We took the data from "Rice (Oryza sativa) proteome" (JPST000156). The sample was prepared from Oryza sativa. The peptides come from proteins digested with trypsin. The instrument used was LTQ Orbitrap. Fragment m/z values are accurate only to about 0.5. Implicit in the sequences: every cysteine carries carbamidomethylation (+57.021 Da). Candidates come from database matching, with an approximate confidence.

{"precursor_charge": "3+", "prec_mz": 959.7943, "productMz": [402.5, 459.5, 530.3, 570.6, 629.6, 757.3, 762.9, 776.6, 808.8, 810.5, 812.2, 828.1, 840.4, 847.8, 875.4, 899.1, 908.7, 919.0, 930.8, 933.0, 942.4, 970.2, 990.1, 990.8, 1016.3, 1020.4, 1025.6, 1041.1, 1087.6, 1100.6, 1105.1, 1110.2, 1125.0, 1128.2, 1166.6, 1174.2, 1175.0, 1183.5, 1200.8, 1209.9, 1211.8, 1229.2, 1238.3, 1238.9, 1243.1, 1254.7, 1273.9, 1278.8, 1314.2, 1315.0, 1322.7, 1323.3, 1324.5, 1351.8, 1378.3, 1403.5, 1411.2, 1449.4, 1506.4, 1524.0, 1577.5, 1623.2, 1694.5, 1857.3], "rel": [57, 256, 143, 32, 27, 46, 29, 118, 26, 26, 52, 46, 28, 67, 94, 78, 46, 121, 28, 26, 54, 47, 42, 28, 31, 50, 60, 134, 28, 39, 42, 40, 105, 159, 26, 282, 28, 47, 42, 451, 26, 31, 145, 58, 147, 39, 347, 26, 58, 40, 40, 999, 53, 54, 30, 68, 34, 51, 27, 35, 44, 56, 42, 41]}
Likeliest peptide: DLGDGLDAAAAASDPAIVAYDEFVAGAVGR, very high
Mods: none
Calculated monoisotopic mass: 2876.3828 Da
Mass error: -7.6 ppm
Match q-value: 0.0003
Neutral mass: 2876.361 Da
Peak annotations: 459.5 [y5] | 530.3 [y6] | 776.6 [y8] | 1020.4 [y10] | 1183.5 [y11] | 1254.7 [y12] | 875.4 [y17++] | 919.0 [y18++] | 990.1 [y20++] | 1025.6 [y21++] | 757.3 [b8] | 828.1 [b9] | 899.1 [b10] | 970.2 [b11] | 1041.1 [b12] | 1128.2 [b13] | 1243.1 [b14] | 762.9 [b17++] | 812.2 [b18++] | 1694.5 [b19] | 847.8 [b19++] | 1125.0 [b23++] | 1174.2 [b24++] | 1209.9 [b25++] | 1238.3 [b26++] | 1273.9 [b27++] | 1323.3 [b28++] | 942.4 [a11]